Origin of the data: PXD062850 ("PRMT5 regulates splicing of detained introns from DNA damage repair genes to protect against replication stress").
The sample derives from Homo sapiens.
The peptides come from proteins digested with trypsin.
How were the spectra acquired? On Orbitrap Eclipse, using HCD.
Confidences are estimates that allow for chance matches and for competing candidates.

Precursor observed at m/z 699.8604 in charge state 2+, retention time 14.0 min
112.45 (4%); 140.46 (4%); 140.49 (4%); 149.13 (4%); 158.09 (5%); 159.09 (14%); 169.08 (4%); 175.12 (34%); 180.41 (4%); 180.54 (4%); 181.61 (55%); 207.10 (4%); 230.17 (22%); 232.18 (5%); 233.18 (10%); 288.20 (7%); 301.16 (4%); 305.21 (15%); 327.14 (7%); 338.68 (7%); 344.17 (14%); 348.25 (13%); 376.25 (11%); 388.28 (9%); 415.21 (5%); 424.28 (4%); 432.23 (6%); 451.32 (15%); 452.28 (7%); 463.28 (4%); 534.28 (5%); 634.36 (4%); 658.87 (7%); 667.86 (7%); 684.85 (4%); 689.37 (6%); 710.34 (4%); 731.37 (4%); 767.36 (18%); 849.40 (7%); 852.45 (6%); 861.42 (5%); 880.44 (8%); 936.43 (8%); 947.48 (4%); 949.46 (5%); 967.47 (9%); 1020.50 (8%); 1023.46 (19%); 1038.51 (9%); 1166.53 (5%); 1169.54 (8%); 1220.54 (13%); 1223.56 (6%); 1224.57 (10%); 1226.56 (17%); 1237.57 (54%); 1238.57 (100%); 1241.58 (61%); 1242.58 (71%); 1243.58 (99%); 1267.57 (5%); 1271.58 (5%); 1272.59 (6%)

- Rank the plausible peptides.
  [TMTpro]-ASSC[Carbamidomethyl]GLSAWR
How sure: almost certain

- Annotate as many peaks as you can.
    158.09 y(1)-NH3+
  159.09 immonium W
  175.12 y(1)+
  305.21 cleaved tag
  344.17 y(2)-NH3+
  348.25 a(1)+
  376.25 b(1)+
  415.21 y(3)-NH3+
  432.23 y(3)+
  463.28 b(2)+
  689.37 y(6)+
  710.34 b(4)+
  767.36 b(5)+
  849.40 y(7)+
  852.45 a(6)+
  880.44 b(6)+
  936.43 y(8)+
  949.46 b(7)-H2O+
  967.47 b(7)+
  1020.50 b(8)-H2O+
  1023.46 y(9)+
  1038.51 b(8)+

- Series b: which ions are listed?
  b1, b2, b4, b5, b6, b7 and b8.